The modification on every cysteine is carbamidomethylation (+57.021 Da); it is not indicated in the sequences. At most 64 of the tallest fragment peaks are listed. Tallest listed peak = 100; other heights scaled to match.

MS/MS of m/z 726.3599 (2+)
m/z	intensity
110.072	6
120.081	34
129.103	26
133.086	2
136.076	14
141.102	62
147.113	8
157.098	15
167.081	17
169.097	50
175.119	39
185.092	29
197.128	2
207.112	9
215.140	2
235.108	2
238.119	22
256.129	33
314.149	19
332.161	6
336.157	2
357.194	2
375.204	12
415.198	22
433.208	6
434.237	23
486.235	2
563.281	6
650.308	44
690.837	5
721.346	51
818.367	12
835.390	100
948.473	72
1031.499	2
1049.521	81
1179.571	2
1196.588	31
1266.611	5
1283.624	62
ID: APSFTLNASESTAR
Confidence in the match: near certain, 99%
Modified residues: none | Monoisotopic mass: 1450.7052 Da | Mass error: +0.0 ppm | Intensity explained: 90% | Species: Leishmania mexicana | Measured neutral mass: 1450.705 Da | Order not fixed by the main ion series: S11-A13
Peak assignments: Imm-F 120.081, a2 141.102, internal-PS-28 157.098, internal-PS-18 167.081, b2 169.097, y1 175.119, internal-PS 185.092, internal-TL-18 197.128, internal-SF-28 207.112, internal-TL 215.140, internal-SF 235.108, b3-18 238.119, b3 256.129, internal-PSF-18 314.149, internal-PSF 332.161, internal-SFT 336.157, internal-PSFT 433.208, y4 434.237, b5-18 486.235, y5 563.281, y6 650.308, y13(2+) 690.837, y7 721.346, y8-17 818.367, y8 835.390, y9 948.473, y10-18 1031.499, y10 1049.521, y11-17 1179.571, y11 1196.588, y12 1283.624

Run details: Species sampled: Leishmania mexicana MHOM/GT/2001/U1103. The study defines the protein composition of the Leishmania mexicana promastigote flagellum. Promastigotes were deflagellated by calcium shock and mechanical shearing; isolated flagella and deflagellated cell bodies were each split into detergent-soluble and detergent-insoluble fractions, and the four fractions were compared by label-free spectral index quantitation (SINQ) to find proteins enriched in each. Experimental condition: run type: fraction series; time: promastigote stage; material: deflagellated cell bodies; extract: detergent-soluble (1% octylglucoside supernatant); fraction: gel slice 3. Enzymatic digestion was performed using trypsin. The peptides were measured on Q Exactive.